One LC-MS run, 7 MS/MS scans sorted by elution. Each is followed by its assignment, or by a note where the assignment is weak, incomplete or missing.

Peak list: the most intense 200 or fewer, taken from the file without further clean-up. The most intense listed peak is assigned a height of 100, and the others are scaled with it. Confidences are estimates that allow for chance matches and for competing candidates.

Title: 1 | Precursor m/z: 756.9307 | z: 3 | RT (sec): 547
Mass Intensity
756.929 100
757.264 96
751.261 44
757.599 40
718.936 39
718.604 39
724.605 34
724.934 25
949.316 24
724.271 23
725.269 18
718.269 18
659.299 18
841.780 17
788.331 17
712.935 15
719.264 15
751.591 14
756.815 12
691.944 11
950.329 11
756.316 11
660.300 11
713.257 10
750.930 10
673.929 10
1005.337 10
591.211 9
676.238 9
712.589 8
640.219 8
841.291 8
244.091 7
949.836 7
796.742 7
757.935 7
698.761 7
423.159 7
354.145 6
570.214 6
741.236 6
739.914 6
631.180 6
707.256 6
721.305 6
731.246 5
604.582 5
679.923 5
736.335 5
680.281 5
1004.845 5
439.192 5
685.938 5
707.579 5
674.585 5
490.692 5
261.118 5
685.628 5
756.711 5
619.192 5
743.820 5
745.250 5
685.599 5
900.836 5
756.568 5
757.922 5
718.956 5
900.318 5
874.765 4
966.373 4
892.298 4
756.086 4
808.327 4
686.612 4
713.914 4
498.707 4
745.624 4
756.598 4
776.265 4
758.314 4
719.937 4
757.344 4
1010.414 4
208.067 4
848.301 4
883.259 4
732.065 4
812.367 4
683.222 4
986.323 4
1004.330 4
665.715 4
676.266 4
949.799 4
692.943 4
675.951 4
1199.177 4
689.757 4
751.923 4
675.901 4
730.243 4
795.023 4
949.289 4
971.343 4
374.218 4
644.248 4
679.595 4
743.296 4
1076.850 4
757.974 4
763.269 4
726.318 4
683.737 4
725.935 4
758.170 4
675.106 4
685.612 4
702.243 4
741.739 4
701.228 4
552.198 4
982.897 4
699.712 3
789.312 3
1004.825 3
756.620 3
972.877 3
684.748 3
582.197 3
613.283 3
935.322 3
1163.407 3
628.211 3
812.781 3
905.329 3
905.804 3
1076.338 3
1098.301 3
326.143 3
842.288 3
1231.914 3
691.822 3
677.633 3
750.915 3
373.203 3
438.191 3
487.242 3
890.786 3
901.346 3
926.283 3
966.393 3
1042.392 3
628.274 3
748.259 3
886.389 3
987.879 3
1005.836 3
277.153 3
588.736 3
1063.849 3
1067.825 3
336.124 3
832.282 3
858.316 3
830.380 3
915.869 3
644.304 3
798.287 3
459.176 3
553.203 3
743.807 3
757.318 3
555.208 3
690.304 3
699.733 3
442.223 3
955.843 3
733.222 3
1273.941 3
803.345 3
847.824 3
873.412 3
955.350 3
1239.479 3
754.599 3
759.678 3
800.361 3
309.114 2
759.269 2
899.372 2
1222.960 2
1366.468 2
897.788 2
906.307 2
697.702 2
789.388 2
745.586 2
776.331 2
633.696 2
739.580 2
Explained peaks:
* 373.203 = y3 +PEK
* 487.242 = y4 +N
* 659.299 = y6 +GD
* 788.331 = y7 +E
* 438.191 = y8(2+) +S
* 812.781 = y14(2+)
* 841.291 = y15(2+) +G
* 905.804 = y16(2+) +E
* 949.316 = y17(2+) +S
* 675.901 = y18(3+) +Q
* 713.914 = y19(3+) +N
* 244.091 = b2 +EN
* 459.176 = b4 +QS
* 697.702 = b12(2+)
* 741.236 = b13(2+) +S
* 699.733 = y13-H3PO4(2+)
* 832.282 = y15-H2O(2+)
* 900.318 = y17-H3PO4(2+)
* 1004.330 = y18-H2O(2+)
* 1004.845 = y18-NH3(2+)
* 354.145 = b3-H2O
* 570.214 = b5-H2O
* 628.211 = b6-NH3
* 812.367 = b8-H2O
* 899.372 = b9-H3PO4
* 591.211 = b11-H3PO4(2+)
* 631.180 = b11-H2O(2+)
* 796.742 = b14-H2O(2+)
* 883.259 = b16-NH3(2+)
* 724.271 = prec-H3PO4(3+)
* 750.930 = prec-H2O(3+)
* 751.261 = prec-NH3(3+)
* 756.929 = prec(3+)
* 660.300 = y6 iso1
* 676.238 = y18(3+) iso1
* 724.605 = prec-H3PO4(3+) iso1
* 724.934 = prec-H3PO4(3+) iso2
* 725.269 = prec-H3PO4(3+) iso3
* 741.739 = b13(2+) iso1
* 751.591 = prec-NH3(3+) iso1
* 751.923 = prec-NH3(3+) iso2
* 757.264 = prec(3+) iso1
* 757.599 = prec(3+) iso2
* 757.935 = prec(3+) iso3
* 906.307 = y16(2+) iso1
* 1004.825 = y18-H2O(2+) iso1
Putative peptide: ENQSEGKGS(+79.97)DS(+79.97)DSEGDNPEK
Posterior probability: 0.50
Other possibilities: ENQSEGKGSDS(+79.97)DS(+79.97)EGDNPEK 0.25; ENQSEGKGS(+79.97)DSDS(+79.97)EGDNPEK 0.10; something else 0.15
Localization is not certain.

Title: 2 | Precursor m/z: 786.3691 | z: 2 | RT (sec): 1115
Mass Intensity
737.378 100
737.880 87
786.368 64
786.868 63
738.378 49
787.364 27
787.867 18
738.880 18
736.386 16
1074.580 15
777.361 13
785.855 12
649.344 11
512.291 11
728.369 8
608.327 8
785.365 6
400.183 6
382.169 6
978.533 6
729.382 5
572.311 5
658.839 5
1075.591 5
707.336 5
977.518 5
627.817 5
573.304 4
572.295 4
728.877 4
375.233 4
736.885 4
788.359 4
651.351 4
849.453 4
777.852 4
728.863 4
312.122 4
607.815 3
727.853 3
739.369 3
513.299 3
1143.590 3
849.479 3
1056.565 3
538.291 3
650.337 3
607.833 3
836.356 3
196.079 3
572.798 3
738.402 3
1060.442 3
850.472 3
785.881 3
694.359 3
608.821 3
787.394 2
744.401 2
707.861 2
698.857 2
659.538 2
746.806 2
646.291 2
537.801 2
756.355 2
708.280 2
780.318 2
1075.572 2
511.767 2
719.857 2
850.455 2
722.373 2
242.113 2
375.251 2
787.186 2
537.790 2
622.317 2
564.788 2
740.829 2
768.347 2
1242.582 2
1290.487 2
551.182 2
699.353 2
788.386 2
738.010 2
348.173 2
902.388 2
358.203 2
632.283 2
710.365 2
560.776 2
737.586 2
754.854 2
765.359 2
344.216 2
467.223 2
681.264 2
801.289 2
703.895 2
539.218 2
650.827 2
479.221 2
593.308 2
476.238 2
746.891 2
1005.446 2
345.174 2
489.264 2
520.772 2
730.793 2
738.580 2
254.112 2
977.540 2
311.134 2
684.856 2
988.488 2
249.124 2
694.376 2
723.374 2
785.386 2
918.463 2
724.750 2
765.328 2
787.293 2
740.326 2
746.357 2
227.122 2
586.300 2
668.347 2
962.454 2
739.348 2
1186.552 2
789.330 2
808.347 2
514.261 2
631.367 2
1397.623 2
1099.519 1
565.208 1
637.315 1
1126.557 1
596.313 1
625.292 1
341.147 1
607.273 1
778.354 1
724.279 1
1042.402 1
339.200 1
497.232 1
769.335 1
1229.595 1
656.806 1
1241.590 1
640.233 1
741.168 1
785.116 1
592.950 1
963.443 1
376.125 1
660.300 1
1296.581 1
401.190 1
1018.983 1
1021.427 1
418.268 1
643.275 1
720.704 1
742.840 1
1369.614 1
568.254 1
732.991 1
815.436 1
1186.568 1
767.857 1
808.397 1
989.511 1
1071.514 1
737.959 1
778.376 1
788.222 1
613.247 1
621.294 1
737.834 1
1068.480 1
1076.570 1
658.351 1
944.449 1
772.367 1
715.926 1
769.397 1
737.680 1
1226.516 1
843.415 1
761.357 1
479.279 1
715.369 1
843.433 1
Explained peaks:
* 375.233 = y3 +SLR
* 512.291 = y4 +H
* 649.344 = y5 +H
* 736.386 = y6 +S
* 849.479 = y7 +L
* 977.518 = y8 +Q
* 489.264 = y8(2+)
* 1074.580 = y9 +P
* 537.790 = y9(2+)
* 1241.590 = y10 +S(+79.97)
* 621.294 = y10(2+)
* 656.806 = y11(2+) +A
* 707.336 = y12(2+) +T
* 742.840 = y13(2+) +A
* 836.356 = b8
* 1060.442 = b10 +SH
* 1397.623 = b13 +HSL
* 358.203 = y3-NH3
* 1056.565 = y9-H2O
* 1143.590 = y10-H3PO4
* 572.311 = y10-H3PO4(2+)
* 607.815 = y11-H3PO4(2+)
* 658.351 = y12-H3PO4(2+)
* 242.113 = b3-H2O
* 400.183 = b5-H3PO4
* 497.232 = b6-H3PO4
* 625.292 = b7-H3PO4
* 962.454 = b10-H3PO4
* 1099.519 = b11-H3PO4
* 1186.552 = b12-H3PO4
* 650.337 = b13-H3PO4(2+)
* 1369.614 = a13
* 737.378 = prec-H3PO4(2+)
* 777.361 = prec-H2O(2+)
* 777.852 = prec-NH3(2+)
* 786.368 = prec(2+)
* 339.200 = PQL internal
* 401.190 = b5-H3PO4 iso1
* 513.299 = y4 iso1
* 778.354 = prec-NH3(2+) iso1
* 786.868 = prec(2+) iso1
* 787.364 = prec(2+) iso2
* 787.867 = prec(2+) iso3
* 1075.591 = y9 iso1
Putative peptide: SATAS(+79.97)PQLSHHSLR
Posterior probability: 0.99

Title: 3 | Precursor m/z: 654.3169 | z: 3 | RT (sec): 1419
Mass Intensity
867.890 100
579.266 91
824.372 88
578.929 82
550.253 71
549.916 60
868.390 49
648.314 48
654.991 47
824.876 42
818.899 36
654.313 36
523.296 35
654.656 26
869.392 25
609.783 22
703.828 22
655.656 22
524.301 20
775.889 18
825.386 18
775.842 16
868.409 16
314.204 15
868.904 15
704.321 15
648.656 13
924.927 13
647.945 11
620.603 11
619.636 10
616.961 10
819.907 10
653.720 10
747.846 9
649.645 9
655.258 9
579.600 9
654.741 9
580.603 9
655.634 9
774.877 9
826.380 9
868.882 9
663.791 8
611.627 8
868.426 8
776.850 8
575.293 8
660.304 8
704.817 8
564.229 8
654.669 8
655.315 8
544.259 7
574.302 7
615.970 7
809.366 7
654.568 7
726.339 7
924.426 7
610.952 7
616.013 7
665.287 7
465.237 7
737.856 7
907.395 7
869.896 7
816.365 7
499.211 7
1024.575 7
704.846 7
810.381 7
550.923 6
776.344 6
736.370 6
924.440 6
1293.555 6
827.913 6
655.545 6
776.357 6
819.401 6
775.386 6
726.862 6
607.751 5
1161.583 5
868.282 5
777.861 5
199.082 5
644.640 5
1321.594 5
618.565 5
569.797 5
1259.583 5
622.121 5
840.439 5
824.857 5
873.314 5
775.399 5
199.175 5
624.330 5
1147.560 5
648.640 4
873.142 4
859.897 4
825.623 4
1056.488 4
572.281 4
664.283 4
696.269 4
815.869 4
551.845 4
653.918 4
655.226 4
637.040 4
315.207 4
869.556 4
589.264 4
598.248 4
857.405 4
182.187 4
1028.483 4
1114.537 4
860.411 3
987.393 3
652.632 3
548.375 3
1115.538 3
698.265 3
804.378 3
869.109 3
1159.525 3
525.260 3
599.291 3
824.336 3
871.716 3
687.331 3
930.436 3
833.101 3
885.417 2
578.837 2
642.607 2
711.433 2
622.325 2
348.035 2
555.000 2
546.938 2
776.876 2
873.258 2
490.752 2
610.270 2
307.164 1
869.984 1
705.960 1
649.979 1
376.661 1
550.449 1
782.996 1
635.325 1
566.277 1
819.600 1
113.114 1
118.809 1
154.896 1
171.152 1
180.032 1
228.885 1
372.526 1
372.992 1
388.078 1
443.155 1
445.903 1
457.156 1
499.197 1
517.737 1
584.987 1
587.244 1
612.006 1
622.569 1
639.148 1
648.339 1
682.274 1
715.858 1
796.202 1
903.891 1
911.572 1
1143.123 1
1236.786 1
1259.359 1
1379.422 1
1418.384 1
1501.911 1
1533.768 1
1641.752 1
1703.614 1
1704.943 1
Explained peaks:
* 523.296 = y5
* 517.737 = y9(2+)
* 609.783 = y11(2+) +PS
* 660.304 = y12(2+) +T
* 703.828 = y13(2+) +S
* 775.842 = y15(2+) +GS
* 824.372 = y16(2+) +P
* 549.916 = y16(3+)
* 867.890 = y17(2+) +S
* 578.929 = y17(3+)
* 924.440 = y18(2+) +I
* 314.204 = b3 +IIS
* 840.439 = b9
* 726.862 = y15-H3PO4(2+)
* 815.869 = y16-NH3(2+)
* 818.899 = y17-H3PO4(2+)
* 624.330 = b7-H2O
* 885.417 = b18-NH3(2+)
* 199.175 = a2
* 648.314 = prec-H2O(3+)
* 648.640 = prec-NH3(3+)
* 654.313 = prec(3+)
* 696.269 = PSSTRS(+79.97) internal
* 315.207 = b3 iso1
* 524.301 = y5 iso1
* 550.253 = y16(3+) iso1
* 579.266 = y17(3+) iso1
* 579.600 = y17(3+) iso2
* 776.344 = y15(2+) iso1
* 776.850 = y15(2+) iso2
* 816.365 = y16-NH3(2+) iso1
* 819.401 = y17-H3PO4(2+) iso1
* 819.907 = y17-H3PO4(2+) iso2
* 824.876 = y16(2+) iso1
* 868.390 = y17(2+) iso1
Putative peptide: IISPGSSTPSSTRS(+79.97)PPPGR
Posterior probability: 0.60
Other possibilities: IISPGSSTPS(+79.97)STRSPPPGR 0.15; IISPGSSTPSS(+79.97)TRSPPPGR 0.10; IISPGSST(+79.97)PSSTRSPPPGR 0.10
Localization is not certain.

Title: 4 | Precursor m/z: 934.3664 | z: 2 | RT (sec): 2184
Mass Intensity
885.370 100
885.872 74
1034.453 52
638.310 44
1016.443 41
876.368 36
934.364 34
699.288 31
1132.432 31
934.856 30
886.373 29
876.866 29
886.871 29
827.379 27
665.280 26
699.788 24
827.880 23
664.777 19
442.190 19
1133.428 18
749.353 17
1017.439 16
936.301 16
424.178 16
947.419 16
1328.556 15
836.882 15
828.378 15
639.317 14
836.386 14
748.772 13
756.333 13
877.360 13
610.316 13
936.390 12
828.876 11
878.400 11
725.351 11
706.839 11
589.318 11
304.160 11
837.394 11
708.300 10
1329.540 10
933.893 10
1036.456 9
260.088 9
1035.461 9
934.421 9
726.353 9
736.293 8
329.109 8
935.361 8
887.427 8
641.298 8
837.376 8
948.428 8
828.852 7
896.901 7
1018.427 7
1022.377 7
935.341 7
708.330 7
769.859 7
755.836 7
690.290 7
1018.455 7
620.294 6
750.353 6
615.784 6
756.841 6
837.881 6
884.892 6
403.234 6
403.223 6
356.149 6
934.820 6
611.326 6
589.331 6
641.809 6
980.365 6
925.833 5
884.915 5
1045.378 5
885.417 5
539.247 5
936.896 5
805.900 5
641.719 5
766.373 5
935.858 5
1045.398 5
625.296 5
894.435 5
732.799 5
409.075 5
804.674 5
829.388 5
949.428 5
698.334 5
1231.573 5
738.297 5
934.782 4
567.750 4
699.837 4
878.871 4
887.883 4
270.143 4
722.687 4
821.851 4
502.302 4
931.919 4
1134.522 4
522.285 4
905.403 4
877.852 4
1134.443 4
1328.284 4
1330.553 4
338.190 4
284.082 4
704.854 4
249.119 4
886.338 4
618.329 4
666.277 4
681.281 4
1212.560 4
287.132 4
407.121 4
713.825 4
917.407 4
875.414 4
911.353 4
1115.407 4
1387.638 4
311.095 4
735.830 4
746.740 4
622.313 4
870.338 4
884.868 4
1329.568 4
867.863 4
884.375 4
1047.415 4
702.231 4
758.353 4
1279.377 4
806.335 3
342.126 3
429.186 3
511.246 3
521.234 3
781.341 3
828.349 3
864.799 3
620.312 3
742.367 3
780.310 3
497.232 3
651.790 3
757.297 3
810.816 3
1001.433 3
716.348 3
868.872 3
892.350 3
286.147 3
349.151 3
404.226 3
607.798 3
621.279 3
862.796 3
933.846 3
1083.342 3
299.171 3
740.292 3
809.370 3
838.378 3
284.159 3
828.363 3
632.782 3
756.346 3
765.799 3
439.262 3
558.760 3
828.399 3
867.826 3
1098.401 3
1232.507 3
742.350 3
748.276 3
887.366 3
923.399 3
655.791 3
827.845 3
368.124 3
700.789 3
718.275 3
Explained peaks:
* 304.160 = y2 +ER
* 403.234 = y3 +V
* 502.302 = y4 +V
* 589.331 = y5 +S
* 749.353 = y6 +C(+57.02)
* 878.400 = y7 +E
* 1045.398 = y8 +S(+79.97)
* 1132.432 = y9 +S
* 1328.556 = y11 +PV
* 664.777 = y11(2+)
* 748.276 = y12(2+) +S(+79.97)
* 260.088 = b3 +DGS
* 736.293 = b7
* 1279.377 = b11
* 286.147 = y2-H2O
* 287.132 = y2-NH3
* 947.419 = y8-H3PO4
* 1034.453 = y9-H3PO4
* 1115.407 = y9-NH3
* 615.784 = y11-H3PO4(2+)
* 699.288 = y12-H3PO4(2+)
* 755.836 = y13-H3PO4(2+)
* 827.845 = y15-H3PO4(2+)
* 867.826 = y15-H2O(2+)
* 442.190 = b5-H3PO4
* 539.247 = b6-H3PO4
* 638.310 = b7-H3PO4
* 718.275 = b7-H2O
* 725.351 = b8-H3PO4
* 892.350 = b9-H3PO4
* 708.300 = a7
* 885.370 = prec-H3PO4(2+)
* 925.833 = prec-NH3(2+)
* 934.364 = prec(2+)
* 284.159 = PVS internal
* 368.124 = SIS(+79.97) internal
* 639.317 = b7-H3PO4 iso1
* 665.280 = y11(2+) iso1
* 699.788 = y12-H3PO4(2+) iso1
* 726.353 = b8-H3PO4 iso1
* 750.353 = y6 iso1
* 828.349 = y15-H3PO4(2+) iso1
* 885.872 = prec-H3PO4(2+) iso1
* 886.373 = prec-H3PO4(2+) iso2
* 886.871 = prec-H3PO4(2+) iso3
* 948.428 = y8-H3PO4 iso1
* 949.428 = y8-H3PO4 iso2
* 1035.461 = y9-H3PO4 iso1
* 1036.456 = y9-H3PO4 iso2
* 1133.428 = y9 iso1
* 1329.568 = y11 iso1
Putative peptide: DGSIS(+79.97)PVSS(+79.97)EC(+57.02)SVVER
Posterior probability: 0.98

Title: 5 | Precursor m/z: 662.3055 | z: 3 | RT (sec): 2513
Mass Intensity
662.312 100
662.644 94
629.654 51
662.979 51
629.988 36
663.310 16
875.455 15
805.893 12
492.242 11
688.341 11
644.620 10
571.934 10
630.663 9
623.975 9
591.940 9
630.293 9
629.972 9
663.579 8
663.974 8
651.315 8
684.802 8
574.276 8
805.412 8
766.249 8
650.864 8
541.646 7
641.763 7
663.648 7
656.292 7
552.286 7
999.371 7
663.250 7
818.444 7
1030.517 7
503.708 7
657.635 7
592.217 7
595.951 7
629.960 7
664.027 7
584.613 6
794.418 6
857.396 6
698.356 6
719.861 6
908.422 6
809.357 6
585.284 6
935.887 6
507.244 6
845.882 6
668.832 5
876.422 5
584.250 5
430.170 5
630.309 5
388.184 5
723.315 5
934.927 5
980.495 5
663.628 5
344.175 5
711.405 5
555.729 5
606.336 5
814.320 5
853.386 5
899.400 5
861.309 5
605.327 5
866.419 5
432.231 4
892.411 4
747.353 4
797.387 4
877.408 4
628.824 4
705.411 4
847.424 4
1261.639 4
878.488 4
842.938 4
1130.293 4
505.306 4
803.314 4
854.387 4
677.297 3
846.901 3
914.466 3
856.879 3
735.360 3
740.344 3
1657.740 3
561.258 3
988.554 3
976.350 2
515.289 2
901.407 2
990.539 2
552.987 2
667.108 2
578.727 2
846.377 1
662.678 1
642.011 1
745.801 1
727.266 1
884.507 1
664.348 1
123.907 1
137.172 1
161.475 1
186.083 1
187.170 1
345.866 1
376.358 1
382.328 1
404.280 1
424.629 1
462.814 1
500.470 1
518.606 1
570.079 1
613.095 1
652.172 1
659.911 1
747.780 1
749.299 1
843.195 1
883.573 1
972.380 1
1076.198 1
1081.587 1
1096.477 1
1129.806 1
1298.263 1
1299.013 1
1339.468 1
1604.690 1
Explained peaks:
* 492.242 = y4
* 605.327 = y5 +L
* 818.444 = y7 +NV
* 875.455 = y8 +G
* 988.554 = y9 +L
* 555.729 = b9(2+)
* 584.250 = b10(2+) +G
* 747.353 = b13(2+) +NVL
* 719.861 = y13-NH3(2+)
* 432.231 = b4-H3PO4
* 561.258 = b5-H3PO4
* 899.400 = b8-H3PO4
* 698.356 = b13-H3PO4(2+)
* 805.412 = b15-H3PO4(2+)
* 845.882 = b15-NH3(2+)
* 629.654 = prec-H3PO4(3+)
* 656.292 = prec-H2O(3+)
* 662.312 = prec(3+)
* 629.988 = prec-H3PO4(3+) iso1
* 662.644 = prec(3+) iso1
* 662.979 = prec(3+) iso2
* 663.310 = prec(3+) iso3
* 846.377 = b15-NH3(2+) iso1
Putative peptide: S(+79.97)FSKENSHLGNVLVDMK
Posterior probability: 0.45
Other possibilities: SFSKENS(+79.97)HLGNVLVDMK 0.30; SFS(+79.97)KENSHLGNVLVDMK 0.20
Localization is not certain.

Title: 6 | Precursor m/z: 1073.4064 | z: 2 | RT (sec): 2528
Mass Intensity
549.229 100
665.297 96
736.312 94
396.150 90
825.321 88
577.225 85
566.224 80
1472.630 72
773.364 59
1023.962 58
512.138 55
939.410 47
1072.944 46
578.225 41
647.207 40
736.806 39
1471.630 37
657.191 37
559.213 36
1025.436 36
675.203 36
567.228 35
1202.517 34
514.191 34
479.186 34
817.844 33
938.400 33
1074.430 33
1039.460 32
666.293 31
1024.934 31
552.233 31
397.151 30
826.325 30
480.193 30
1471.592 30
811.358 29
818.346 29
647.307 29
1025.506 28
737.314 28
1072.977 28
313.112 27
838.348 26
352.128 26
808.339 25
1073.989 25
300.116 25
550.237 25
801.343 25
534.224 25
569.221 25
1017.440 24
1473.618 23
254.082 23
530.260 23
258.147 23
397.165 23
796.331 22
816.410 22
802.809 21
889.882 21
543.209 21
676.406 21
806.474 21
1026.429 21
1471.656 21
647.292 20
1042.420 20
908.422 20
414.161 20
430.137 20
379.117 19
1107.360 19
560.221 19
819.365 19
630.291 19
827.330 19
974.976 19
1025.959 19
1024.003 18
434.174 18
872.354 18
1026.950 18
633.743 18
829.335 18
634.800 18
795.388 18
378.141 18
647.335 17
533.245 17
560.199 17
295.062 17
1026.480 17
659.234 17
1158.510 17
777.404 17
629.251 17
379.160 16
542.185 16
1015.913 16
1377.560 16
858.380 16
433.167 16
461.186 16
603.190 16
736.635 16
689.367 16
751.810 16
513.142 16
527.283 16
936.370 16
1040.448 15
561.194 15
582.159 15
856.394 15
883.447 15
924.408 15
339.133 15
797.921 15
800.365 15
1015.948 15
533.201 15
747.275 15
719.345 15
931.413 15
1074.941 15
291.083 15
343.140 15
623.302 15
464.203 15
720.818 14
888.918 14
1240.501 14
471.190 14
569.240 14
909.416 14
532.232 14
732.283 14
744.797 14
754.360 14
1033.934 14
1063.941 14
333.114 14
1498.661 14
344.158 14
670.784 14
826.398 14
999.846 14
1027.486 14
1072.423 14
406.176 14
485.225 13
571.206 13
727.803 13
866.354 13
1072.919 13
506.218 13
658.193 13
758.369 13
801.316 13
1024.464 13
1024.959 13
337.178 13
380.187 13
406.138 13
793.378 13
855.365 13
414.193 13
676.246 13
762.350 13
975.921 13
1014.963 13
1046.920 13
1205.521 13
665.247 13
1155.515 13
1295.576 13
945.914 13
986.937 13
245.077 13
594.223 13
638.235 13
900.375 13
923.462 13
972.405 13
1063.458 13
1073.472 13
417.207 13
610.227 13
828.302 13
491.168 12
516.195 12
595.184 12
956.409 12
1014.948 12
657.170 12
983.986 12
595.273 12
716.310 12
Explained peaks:
* 479.186 = y4
* 566.224 = y5 +S
* 665.297 = y6 +V
* 825.321 = y7 +C(+57.02)
* 938.400 = y8 +L
* 1039.460 = y9 +T
* 1202.517 = y10 +Y
* 1471.630 = y13 +PGD
* 736.312 = y13(2+)
* 817.844 = y14(2+) +Y
* 512.138 = b4
* 675.203 = b5 +Y
* 1107.360 = b9
* 461.186 = y4-H2O
* 727.803 = y13-NH3(2+)
* 866.354 = y15-NH3(2+)
* 300.116 = b3-H3PO4
* 414.161 = b4-H3PO4
* 577.225 = b5-H3PO4
* 657.191 = b5-H2O
* 647.207 = a5
* 379.160 = TNY internal
* 647.307 = PGDYTL internal
* 513.142 = b4 iso1
* 567.228 = y5 iso1
* 578.225 = b5-H3PO4 iso1
* 658.193 = b5-H2O iso1
* 818.346 = y14(2+) iso1
* 826.325 = y7 iso1
* 827.330 = y7 iso2
Putative peptide: ES(+79.97)TNYPGDYTLC(+57.02)VSC(+57.02)DGK
Posterior probability: 0.60
Other possibilities: EST(+79.97)NYPGDYTLC(+57.02)VSC(+57.02)DGK 0.35
Localization is not certain.

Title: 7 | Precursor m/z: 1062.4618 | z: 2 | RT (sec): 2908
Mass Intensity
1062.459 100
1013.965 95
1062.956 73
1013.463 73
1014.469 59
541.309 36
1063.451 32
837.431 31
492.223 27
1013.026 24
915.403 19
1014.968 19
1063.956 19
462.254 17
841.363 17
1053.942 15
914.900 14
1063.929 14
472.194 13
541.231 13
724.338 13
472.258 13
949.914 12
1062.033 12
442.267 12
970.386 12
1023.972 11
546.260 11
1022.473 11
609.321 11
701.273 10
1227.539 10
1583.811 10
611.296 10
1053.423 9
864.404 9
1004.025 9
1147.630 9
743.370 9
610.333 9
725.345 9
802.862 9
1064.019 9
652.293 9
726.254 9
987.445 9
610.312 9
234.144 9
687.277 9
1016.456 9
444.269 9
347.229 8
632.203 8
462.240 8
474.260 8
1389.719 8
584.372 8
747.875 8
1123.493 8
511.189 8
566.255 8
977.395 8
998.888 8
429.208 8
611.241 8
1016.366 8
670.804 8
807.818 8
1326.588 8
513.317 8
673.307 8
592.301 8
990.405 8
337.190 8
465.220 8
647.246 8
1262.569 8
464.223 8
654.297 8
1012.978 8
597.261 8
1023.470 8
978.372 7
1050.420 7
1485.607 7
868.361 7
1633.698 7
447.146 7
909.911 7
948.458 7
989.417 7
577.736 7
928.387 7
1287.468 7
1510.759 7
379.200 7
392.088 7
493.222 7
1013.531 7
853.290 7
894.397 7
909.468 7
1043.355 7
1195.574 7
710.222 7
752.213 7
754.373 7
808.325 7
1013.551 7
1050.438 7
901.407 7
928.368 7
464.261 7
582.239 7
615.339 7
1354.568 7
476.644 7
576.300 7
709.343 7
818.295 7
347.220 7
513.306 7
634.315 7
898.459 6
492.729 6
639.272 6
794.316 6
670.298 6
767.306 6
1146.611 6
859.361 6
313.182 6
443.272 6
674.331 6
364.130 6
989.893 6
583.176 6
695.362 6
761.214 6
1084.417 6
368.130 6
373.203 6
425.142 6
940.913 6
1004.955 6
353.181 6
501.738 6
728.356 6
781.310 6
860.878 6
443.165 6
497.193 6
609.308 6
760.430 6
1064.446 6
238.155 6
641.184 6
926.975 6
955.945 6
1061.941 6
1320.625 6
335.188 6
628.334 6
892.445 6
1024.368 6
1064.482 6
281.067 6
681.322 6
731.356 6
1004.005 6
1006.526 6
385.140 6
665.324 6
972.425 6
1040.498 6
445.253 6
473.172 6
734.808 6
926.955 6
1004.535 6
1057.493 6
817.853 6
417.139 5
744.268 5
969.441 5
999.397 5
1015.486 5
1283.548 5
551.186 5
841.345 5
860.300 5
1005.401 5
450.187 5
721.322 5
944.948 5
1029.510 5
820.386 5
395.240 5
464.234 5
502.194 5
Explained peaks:
* 234.144 = y2 +SK
* 347.229 = y3 +I
* 462.254 = y4 +D
* 609.321 = y5 +F
* 724.338 = y6 +D
* 837.431 = y7 +L
* 1283.548 = y11
* 1485.607 = y13 +SD
* 914.900 = y16(2+) +PVF
* 492.223 = b4
* 841.363 = b7 +FSD
* 970.386 = b8 +E
* 1287.468 = b11 +DSD
* 989.417 = b17(2+)
* 592.301 = y5-NH3
* 1022.473 = y9-NH3
* 734.808 = y13-NH3(2+)
* 989.893 = y17-NH3(2+)
* 541.309 = b5-H3PO4
* 628.334 = b6-H3PO4
* 743.370 = b7-H3PO4
* 987.445 = b9-H3PO4
* 464.223 = a4
* 1013.463 = prec-H3PO4(2+)
* 1053.942 = prec-NH3(2+)
* 1062.459 = prec(2+)
* 511.189 = S(+79.97)PVF internal
* 493.222 = b4 iso1
* 725.345 = y6 iso1
* 915.403 = y16(2+) iso1
* 1013.965 = prec-H3PO4(2+) iso1
* 1014.469 = prec-H3PO4(2+) iso2
* 1014.968 = prec-H3PO4(2+) iso3
* 1023.470 = y9-NH3 iso1
* 1062.956 = prec(2+) iso1
* 1063.451 = prec(2+) iso2
* 1063.956 = prec(2+) iso3
Putative peptide: KS(+79.97)PVFSDEDSDLDFDISK
Posterior probability: 0.99

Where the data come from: The material is from Homo sapiens. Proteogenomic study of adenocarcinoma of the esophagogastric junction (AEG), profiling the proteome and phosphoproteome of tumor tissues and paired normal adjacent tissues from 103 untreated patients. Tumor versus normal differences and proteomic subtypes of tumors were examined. The protein sample was treated with trypsin for digestion. Data were collected on autoflex.